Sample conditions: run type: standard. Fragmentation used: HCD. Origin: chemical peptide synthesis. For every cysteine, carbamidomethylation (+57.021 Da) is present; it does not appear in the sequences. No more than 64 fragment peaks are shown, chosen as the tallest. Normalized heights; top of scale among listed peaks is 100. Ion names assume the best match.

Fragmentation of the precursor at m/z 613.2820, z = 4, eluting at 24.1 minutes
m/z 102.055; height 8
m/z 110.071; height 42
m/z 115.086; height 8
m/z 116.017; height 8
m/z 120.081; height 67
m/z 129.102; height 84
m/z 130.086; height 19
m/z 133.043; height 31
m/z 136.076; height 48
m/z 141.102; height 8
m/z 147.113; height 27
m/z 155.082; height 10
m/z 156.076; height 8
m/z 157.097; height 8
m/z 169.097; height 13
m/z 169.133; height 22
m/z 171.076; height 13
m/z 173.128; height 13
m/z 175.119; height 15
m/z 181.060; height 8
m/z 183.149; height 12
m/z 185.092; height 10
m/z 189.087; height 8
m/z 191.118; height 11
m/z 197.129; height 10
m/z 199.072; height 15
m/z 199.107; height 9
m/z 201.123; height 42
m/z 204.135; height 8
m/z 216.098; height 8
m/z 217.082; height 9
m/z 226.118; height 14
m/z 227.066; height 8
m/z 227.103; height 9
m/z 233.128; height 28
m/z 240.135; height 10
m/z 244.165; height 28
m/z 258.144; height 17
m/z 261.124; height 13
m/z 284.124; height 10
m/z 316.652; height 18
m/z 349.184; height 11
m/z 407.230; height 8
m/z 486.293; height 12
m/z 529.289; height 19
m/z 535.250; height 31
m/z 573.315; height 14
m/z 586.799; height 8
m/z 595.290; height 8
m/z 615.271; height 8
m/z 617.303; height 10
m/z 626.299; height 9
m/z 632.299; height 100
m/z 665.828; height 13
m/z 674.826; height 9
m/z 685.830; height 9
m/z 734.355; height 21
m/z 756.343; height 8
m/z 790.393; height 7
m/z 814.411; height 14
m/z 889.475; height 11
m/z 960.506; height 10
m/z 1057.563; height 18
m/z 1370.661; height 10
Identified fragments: y_1 = 175.12; y_3 = 349.18; y_5 = 535.25; y_6 = 632.30; y_6^2 = 316.65; b_2 = 261.12; b_14^2 = 756.34; y_6-NH3 = 615.27; a_2 = 233.13; internal PGE = 284.12; internal PPVATC = 626.30; imm. E = 102.06; imm. H = 110.07; imm. F = 120.08; imm. C(cam) = 133.04; imm. Y = 136.08
Likeliest peptide: YPPVATCHRPGSTSFCPGESSR
ID confidence: very likely
Mods: only the fixed ones
Calculated mass: 2449.0903 Da
Precursor mass error: +3.5 ppm
Precursor neutral mass: 2449.099 Da